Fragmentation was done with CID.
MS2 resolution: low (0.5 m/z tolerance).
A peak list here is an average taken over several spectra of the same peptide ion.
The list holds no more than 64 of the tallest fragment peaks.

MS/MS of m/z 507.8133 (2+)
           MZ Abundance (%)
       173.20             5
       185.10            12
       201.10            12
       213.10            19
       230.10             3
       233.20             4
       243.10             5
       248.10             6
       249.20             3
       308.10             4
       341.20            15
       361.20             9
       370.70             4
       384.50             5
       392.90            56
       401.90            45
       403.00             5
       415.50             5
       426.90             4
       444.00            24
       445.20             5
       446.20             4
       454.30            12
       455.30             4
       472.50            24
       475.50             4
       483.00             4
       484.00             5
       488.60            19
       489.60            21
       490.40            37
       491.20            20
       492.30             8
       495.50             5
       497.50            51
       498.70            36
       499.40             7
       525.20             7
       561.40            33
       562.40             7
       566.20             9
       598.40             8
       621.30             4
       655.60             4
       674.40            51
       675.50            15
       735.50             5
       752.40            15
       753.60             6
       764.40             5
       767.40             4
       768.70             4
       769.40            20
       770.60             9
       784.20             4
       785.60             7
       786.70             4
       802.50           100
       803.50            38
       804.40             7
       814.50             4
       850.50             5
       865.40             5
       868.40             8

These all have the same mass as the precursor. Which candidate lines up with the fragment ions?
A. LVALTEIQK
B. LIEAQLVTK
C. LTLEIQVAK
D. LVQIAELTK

D. Series b and y, matched ions: 5 for A, 4 for B, 2 for C and 13 for D.

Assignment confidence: very strong
Peak labels:
802.50 y7
392.90 y7-H2O 2+
674.40 y6
401.90 y7 2+
803.50 y7 iso1
490.40 y4
561.40 y5
213.10 b2
341.20 b3
675.50 y6 iso1
454.30 b4
185.10 a2
361.20 y3
868.40 b8
562.40 y5 iso1
248.10 y2
850.50 b8-H2O
767.40 b7
455.30 b4 iso1
230.10 y2-H2O